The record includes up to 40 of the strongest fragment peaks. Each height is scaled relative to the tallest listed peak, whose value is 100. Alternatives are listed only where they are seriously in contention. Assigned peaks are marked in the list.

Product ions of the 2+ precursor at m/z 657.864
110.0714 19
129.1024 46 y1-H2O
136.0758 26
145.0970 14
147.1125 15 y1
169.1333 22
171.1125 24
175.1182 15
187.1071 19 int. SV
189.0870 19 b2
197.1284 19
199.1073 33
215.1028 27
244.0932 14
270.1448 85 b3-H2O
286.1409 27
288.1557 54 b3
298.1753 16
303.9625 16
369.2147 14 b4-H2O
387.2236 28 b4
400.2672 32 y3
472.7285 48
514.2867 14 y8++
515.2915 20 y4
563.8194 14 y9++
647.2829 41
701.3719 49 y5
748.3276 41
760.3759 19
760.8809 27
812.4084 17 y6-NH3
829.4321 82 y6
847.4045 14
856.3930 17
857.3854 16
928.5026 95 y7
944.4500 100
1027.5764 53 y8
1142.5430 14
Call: TSVVVQWDRPK [0.99]
Intensity explained: 52% | Bond coverage: 8 of 10 | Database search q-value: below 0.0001 | Source protein: Myomesin 2 (Myom2, Q14BI5) | Protein positions: 626-636 | Protein's organism: Mus musculus | Residues whose order the peaks leave open: T1-S2, R9-P10

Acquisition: Sample origin: Mus musculus. The sample was digested using trypsin. Recorded with HCD fragmentation (instrument: Q Exactive HF).